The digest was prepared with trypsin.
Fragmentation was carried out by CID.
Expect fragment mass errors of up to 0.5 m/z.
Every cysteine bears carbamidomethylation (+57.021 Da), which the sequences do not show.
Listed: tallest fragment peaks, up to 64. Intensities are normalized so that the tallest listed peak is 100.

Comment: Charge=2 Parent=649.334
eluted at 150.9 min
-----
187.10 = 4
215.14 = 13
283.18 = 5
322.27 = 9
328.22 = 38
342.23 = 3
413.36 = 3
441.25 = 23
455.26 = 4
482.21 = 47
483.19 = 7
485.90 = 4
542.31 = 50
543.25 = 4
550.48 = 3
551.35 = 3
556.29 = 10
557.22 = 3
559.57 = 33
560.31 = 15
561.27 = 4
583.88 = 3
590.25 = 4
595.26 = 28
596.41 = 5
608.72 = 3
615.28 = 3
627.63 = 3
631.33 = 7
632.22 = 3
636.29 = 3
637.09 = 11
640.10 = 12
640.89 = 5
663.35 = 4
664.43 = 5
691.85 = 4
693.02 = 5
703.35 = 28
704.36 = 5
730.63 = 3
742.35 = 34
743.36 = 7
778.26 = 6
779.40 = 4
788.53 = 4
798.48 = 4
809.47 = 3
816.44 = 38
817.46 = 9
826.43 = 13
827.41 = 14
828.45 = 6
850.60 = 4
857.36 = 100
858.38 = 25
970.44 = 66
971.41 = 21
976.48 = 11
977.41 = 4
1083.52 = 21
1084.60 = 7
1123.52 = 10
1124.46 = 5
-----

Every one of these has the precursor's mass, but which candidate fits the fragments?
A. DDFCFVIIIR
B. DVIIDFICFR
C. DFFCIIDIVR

B

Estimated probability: 0.99
Peak identities: 857.36 [y6], 970.44 [y7], 542.31 [y8^2], 482.21 [y3], 816.44 [b7], 328.22 [b3], 742.35 [y5], 595.26 [y4], 703.35 [b6], 858.38 [y6 isotope], 441.25 [b4], 1083.52 [y8], 971.41 [y7 isotope], 215.14 [b2], 640.10 [precursor-18^2], 976.48 [b8], 1123.52 [b9], 556.29 [b5], 817.46 [b7 isotope], 322.27 [y2], 743.36 [y5 isotope], 483.19 [y3 isotope], 1084.60 [y8 isotope], 596.41 [y4 isotope], 1124.46 [b9 isotope], 704.36 [b6 isotope], 187.10 [a2], 485.90 [y7^2], 798.48 [b7-18], 977.41 [b8 isotope], 557.22 [b5 isotope], 413.36 [a4]